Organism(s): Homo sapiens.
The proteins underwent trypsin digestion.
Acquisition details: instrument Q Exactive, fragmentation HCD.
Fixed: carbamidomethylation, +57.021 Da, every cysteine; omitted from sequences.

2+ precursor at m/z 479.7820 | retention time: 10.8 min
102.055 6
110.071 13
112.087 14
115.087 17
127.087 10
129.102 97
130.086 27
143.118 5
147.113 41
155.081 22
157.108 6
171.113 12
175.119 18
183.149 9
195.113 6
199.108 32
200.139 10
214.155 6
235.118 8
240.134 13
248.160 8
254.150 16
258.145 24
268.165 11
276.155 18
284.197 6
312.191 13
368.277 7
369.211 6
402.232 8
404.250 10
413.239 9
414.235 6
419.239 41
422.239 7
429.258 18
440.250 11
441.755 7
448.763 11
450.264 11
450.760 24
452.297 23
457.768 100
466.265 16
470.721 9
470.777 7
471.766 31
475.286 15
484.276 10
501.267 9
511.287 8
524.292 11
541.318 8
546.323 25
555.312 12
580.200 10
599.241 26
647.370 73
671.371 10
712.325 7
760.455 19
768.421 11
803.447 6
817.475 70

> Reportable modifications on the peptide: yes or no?
No, none.

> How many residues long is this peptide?
The peptide is 9 residues long.

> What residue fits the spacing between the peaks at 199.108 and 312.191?
Between the peaks lies a gap of 113.083, matching leucine or isoleucine (L/I), for which the residue mass is 113.084.

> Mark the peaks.
y1 +K at 147.113, y2 +T at 248.160, y4 +NI at 475.286, y5 +A at 546.323, y6 +T at 647.370, y7 +L at 760.455, y8^2 +P at 429.258, b2 +TP at 199.108, b3 +L at 312.191, b4 +T at 413.239, b5 +A at 484.276, y1-18 at 129.102, y1-17 at 130.086, b5-18 at 466.265, a2 at 171.113, a3 at 284.197, precursor-18^2 at 470.777

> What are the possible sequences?
TPLTANITK [high, 99%]

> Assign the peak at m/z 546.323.
The identity of the m/z 546.323 peak is y5: the last 5 residues (ANITK), charge 1+.

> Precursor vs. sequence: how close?
Referenced to the computed m/z of 479.7820, the error is -0.1 ppm.

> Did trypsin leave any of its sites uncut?
Missed sites: 0.

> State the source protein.
Immunoglobulin alpha-2 heavy chain (P0DOX2), residues 315 to 323 (other genes whose proteins hold it: 1).